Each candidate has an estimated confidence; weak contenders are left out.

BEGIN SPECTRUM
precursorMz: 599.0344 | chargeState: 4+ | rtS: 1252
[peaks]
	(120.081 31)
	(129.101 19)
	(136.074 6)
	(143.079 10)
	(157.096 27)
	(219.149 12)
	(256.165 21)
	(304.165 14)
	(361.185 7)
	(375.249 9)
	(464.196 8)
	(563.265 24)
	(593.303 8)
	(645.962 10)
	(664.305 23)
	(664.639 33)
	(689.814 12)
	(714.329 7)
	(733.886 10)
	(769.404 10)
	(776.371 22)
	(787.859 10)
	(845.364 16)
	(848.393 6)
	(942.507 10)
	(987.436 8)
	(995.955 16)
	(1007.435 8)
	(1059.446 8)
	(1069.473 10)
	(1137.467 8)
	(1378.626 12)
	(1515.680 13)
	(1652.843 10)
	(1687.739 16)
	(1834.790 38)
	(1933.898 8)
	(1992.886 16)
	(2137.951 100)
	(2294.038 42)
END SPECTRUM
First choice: VGVFGVFDGHGGKEC[+57.0215]ANVVC[+57.0215]ER
ID confidence: 0.99
Share of listed intensity explained: 76% | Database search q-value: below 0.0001 | Observed mass: 2392.108 Da | Order not shown by the fragments: D8-G9, G11-E14, C15-A16, N17-V18, E21-R22
Ion assignments:
y2 304.165
y3 464.196
y4 563.265
y6 776.371
y8 1007.435
y12 1378.626
y12 2+ 689.814
y13 1515.680
y15 1687.739
y16 1834.790
y17 1933.898
y18 2+ 995.955
y18 3+ 664.305
y19 2137.951
y19 2+ 1069.473
y21 2294.038
b2 157.096
b3 256.165
y18-NH3 2+ 987.436
a2 129.101
int. GVFG 361.185
imm. F 120.081
y18 3+ M+1 664.639

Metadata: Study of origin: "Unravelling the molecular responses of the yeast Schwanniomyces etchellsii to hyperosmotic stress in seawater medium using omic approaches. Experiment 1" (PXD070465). Cells lysed, protein cleaned on 1D SDS-PAGE gel, trypsin digestion; nanoLC C18, 45 min gradient, TripleTOF 6600plus in SWATH mode, spectral library from gel slices. The sample: organism: Schwanniomyces etchellsii; strain: CECT 11406; material: yeast cells. The protease here was trypsin. The mass spectrometer was TripleTOF 6600+.